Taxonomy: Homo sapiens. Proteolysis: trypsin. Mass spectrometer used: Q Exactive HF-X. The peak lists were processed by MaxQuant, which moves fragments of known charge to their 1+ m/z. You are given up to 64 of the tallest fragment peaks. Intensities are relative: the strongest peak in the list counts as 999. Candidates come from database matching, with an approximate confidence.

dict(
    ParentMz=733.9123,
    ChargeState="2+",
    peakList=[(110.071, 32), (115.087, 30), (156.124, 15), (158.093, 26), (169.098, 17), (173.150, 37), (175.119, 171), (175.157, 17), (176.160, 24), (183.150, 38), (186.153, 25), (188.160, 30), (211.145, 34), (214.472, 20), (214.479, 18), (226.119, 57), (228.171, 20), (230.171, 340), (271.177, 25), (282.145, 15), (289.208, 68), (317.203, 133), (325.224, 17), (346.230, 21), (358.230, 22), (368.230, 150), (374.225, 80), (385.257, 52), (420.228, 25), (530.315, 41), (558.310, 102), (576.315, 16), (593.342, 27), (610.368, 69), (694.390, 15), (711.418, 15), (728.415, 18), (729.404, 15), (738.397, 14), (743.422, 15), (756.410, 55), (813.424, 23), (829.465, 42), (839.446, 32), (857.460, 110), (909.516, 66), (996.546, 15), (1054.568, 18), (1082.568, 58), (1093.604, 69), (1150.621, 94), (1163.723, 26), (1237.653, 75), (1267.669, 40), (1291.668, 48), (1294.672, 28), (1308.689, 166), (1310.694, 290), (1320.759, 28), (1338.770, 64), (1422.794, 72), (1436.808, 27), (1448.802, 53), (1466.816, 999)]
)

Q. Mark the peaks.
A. 175.119: y1 +R, 385.257: y3 +PL, 610.368: y5 +PQ, 711.418: y6 +T, 909.516: y8 +PT, 996.546: y9 +S, 1093.604: y10 +P, 1150.621: y11 +G, 317.203: b1 +[+229.1629]-S, 374.225: b2 +G, 558.310: b4 +PS, 756.410: b6 +PT, 857.460: b7 +T, 1082.568: b9 +PQ, 158.093: y1-NH3, 271.177: y2-NH3, 368.230: y3-NH3, 593.342: y5-NH3, 694.390: y6-NH3, 738.397: b6-H2O, 839.446: b7-H2O, 289.208: a1, 346.230: a2, 530.315: a4, 728.415: a6, 829.465: a7, 1054.568: a9, 1466.816: p, 282.145: int PSP, 230.171: tag ion

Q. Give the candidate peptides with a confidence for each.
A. [+229.1629]-SGPSPTTPQPLR, 99%

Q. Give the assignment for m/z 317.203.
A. m/z 317.203, ion b1, the first residue (S), charge 1+.